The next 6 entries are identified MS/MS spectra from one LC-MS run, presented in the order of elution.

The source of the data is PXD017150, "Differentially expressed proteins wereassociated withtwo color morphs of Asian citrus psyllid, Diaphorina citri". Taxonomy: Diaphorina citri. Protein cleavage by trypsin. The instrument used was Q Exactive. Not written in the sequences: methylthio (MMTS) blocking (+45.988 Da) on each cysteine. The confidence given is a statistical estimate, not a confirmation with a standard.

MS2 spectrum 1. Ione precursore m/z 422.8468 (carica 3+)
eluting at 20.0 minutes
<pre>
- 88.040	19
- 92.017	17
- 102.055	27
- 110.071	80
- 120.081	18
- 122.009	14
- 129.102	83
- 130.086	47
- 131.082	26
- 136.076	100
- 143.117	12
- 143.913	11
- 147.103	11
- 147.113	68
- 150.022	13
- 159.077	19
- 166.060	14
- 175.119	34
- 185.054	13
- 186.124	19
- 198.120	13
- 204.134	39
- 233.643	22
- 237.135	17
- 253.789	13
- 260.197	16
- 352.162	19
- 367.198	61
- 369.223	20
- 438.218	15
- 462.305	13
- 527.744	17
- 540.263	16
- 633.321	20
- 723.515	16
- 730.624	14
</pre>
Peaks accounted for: D immonium at 88.040; H immonium at 110.071; y1-H2O at 129.102; y1-NH3 at 130.086; Y immonium at 136.076; y1 at 147.113; y2-H2O at 186.124; y2 at 204.134; b2 at 237.135; b3 at 352.162; y3 at 367.198
Rank 1: VHDCNDGLYGK
Confidence: 99%
Also possible: none
Modifications: only the fixed ones
Elemental formula: C52H79N15O18S2
Protein match: Skin secretory protein xP2-like (LOC108252384, A0A1S4EBM6)
Residues: 513-523
Precursor neutral mass: 1265.519 Da
Stretches of unproven order: V1-H2, C4-L8

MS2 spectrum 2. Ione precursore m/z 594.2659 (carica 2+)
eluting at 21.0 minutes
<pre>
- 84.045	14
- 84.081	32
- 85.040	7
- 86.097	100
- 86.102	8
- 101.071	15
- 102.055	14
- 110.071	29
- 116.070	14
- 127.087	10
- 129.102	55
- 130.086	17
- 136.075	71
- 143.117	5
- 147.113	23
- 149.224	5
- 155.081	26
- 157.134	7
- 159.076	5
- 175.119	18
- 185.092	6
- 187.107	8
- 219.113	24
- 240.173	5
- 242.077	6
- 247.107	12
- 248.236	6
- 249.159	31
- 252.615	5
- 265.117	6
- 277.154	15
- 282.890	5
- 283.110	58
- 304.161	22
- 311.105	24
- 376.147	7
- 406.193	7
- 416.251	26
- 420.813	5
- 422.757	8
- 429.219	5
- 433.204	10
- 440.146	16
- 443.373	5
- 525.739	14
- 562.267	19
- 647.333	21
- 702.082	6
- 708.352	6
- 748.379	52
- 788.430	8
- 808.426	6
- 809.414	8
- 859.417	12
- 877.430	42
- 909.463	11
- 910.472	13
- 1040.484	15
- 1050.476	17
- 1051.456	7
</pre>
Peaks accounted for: E-H2O immonium at 84.045; L/I immonium at 86.097; E immonium at 102.055; Y immonium at 136.075; y1 at 175.119; b2-CH4SO at 247.107; a2 at 283.110; y2 at 304.161; b2 at 311.105; b3-CH4SO at 376.147; y3 at 433.204; b3 at 440.146; p-CH4SO++ at 562.267; y5 at 647.333; y6 at 748.379; y7-H2O at 859.417; y7 at 877.430; y8 at 1040.484
Rank 1: M(ox)YETTLEER
Confidence: 99%
Also possible: none
Modifications: oxidation on M1
Elemental formula: C49H78N12O20S
Precursor neutral mass: 1186.517 Da
Stretches of unproven order: T5-L6

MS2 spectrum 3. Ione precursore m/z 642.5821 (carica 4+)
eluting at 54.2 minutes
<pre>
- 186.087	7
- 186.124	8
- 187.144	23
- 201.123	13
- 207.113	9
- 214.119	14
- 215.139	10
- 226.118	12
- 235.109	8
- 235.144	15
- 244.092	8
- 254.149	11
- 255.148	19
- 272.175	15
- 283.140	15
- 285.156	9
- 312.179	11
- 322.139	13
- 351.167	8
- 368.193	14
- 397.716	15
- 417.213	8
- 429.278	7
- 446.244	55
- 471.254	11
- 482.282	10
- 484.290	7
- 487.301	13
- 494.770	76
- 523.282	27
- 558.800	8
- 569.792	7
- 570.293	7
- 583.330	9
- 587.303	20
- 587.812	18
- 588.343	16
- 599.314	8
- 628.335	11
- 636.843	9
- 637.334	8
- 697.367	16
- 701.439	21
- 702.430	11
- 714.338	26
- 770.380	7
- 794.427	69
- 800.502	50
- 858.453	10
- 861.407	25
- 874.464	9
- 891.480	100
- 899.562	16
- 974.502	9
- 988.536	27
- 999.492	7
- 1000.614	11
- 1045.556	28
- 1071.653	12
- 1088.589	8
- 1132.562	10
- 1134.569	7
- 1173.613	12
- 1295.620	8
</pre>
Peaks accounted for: internal GAG at 186.087; internal GK at 186.124; internal LS at 201.123; internal AY-CO at 207.113; b3-NH3 at 226.118; internal AY at 235.109; internal DGA at 244.092; internal GAGP at 283.140; internal VGAG at 285.156; y2 at 312.179; internal SAY at 322.139; y7++ at 397.716; y8++ at 446.244; b5 at 471.254; y4 at 482.282; y9++ at 494.770; y10++ at 523.282; y11++ at 558.800; y5 at 583.330; y12++ at 587.303; b7 at 599.314; y13-NH3++ at 628.335; y13++ at 636.843; y6 at 697.367; b8 at 714.338; y7 at 794.427; b9 at 861.407; y8-NH3 at 874.464; y8 at 891.480; b10 at 974.502; y9 at 988.536; y10 at 1045.556; b12 at 1132.562; y12 at 1173.613; b13 at 1295.620
Rank 1: GGKLDGADFLSAYVGAGPPPNTGLHR
Confidence: 99%
Also possible: none
Modifications: none
Elemental formula: C114H175N33O35
Protein match: Phosphatidylethanolamine-binding protein 1-like (LOC103523383, A0A1S3DRF6)
Precursor neutral mass: 2566.299 Da
Stretches of unproven order: G1-D5, G6-A7, S11-A12, G23-L24, H25-R26

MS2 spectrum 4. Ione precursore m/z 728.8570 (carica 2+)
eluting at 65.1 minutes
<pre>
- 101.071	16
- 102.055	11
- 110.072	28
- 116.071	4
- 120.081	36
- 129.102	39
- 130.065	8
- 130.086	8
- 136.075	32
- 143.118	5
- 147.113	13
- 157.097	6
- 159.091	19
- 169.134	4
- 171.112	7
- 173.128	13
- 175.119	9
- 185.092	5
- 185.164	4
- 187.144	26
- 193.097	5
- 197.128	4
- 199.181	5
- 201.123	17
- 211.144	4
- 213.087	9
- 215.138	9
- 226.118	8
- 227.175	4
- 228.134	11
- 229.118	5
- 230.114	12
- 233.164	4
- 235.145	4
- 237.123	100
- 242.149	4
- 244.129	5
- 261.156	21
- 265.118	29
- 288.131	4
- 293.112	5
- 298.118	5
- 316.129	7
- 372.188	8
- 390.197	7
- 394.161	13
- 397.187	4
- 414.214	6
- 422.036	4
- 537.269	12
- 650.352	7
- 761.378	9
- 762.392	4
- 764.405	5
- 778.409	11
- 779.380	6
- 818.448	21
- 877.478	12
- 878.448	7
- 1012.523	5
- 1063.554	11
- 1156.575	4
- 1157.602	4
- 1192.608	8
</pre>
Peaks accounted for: Q immonium at 101.071; E immonium at 102.055; F immonium at 120.081; y1-H2O at 129.102; y1-NH3 at 130.086; Y immonium at 136.075; y1 at 147.113; W immonium at 159.091; internal VQ at 228.134; a2 at 237.123; internal QI at 242.149; y2-NH3 at 244.129; y2 at 261.156; b2 at 265.118; internal YE at 293.112; internal EW-H2O at 298.118; internal EW at 316.129; y3-H2O at 372.188; y3 at 390.197; b3 at 394.161; internal WVQ at 414.214; y4 at 537.269; y5 at 650.352; y6-NH3 at 761.378; y6 at 778.409; y7 at 877.478; y8 at 1063.554; y9 at 1192.608
Rank 1: TYEWVQIFENK
Confidence: 99%
Also possible: none
Modifications: none
Elemental formula: C69H97N15O20
Protein match: Galactose-1-phosphate uridylyltransferase (LOC103520353, A0A3Q0JKL2)
Residues: 144-154
Precursor neutral mass: 1455.699 Da
Stretches of unproven order: T1-Y2

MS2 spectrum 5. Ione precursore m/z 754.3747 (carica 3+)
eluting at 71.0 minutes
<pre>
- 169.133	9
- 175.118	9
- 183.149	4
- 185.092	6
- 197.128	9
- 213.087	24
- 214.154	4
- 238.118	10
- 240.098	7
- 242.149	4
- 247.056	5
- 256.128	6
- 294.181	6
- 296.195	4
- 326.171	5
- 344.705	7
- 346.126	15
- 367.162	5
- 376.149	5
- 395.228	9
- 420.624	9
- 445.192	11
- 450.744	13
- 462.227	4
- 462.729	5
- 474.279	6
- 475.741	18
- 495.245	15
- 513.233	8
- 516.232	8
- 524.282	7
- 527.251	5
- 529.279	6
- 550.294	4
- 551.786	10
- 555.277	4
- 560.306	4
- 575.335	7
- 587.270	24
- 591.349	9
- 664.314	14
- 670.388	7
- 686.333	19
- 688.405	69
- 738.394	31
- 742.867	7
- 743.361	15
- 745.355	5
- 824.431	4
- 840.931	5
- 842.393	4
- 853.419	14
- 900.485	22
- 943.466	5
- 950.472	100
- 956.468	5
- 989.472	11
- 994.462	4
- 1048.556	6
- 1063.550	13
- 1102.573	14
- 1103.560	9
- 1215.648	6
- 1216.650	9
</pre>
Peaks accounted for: internal PV-CO at 169.133; y1 at 175.118; internal PD-CO at 185.092; internal PV at 197.128; internal PD at 213.087; internal QL-CO at 214.154; internal GPT-H2O at 238.118; internal QL at 242.149; b2 at 247.056; internal GPT at 256.128; internal PVV at 296.195; internal LPD at 326.171; b3 at 346.126; internal PDY at 376.149; b4 at 445.192; y3 at 474.279; y7++ at 475.741; b5 at 516.232; y4 at 575.335; b6 at 587.270; b7 at 686.333; y5 at 738.394; b8 at 743.361; y6 at 853.419; y7 at 950.472; y8 at 1063.550
Rank 1: CPVVAAVGPTEQLPDYTWLR
Confidence: 99%
Also possible: none
Modifications: only the fixed ones
Elemental formula: C102H157N25O29S2
Protein match: Mitochondrial-processing peptidase subunit beta (LOC103512280, A0A1S3D669)
Residues: 359-378
Precursor neutral mass: 2260.102 Da
Stretches of unproven order: C1-P2, P9-Q12, W18-L19

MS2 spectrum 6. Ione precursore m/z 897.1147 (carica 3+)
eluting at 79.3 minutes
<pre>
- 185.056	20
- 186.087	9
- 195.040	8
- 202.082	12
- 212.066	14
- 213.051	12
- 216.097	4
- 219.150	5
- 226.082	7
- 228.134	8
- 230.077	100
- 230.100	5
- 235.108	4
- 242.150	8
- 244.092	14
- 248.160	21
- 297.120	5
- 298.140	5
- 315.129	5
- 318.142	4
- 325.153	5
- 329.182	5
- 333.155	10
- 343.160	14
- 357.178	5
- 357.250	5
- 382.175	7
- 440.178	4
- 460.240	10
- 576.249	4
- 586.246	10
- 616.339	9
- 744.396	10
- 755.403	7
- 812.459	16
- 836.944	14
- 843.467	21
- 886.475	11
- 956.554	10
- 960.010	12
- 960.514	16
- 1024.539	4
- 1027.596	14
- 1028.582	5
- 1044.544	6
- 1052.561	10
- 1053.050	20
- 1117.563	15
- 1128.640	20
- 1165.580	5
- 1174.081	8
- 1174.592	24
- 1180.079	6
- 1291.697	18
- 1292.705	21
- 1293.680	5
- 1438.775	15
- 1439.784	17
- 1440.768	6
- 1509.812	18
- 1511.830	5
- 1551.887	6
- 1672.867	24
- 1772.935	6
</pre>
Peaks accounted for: internal GQ at 186.087; a2 at 202.082; b2-H2O at 212.066; b2-NH3 at 213.051; internal NE-CO at 216.097; internal NE-H2O at 226.082; internal NI at 228.134; b2 at 230.077; internal YA at 235.108; internal NE at 244.092; y2 at 248.160; internal EGQ-H2O at 297.120; internal EGQ at 315.129; b3-H2O at 325.153; internal GQF at 333.155; b3 at 343.160; internal INE at 357.178; internal YAF at 382.175; b4-NH3 at 440.178; y4 at 460.240; b5 at 586.246; y5 at 616.339; y6 at 744.396; y13++ at 755.403; y14++ at 836.944; y7 at 843.467; y15++ at 886.475; y8 at 956.554; y16++ at 960.010; y16++ M+1 at 960.514; y9 at 1027.596; y18++ at 1052.561; y10 at 1128.640; y20-NH3++ at 1165.580; y20++ at 1174.081; y11 at 1291.697; y11 M+1 at 1292.705; y12 at 1438.775; y12 M+1 at 1439.784; y13 at 1509.812; y14 at 1672.867
Rank 1: DNINEGQFVYAFYTAIVQRPDTK
Confidence: 99%
Also possible: none
Modifications: none
Elemental formula: C122H181N31O38
Protein match: Allergen Cr-PI (LOC103514781, A0A1S4EI64)
Residues: 133-155
Precursor neutral mass: 2688.322 Da
Stretches of unproven order: D1-N2, N4-E5, G6-Q7, P20-D21, T22-K23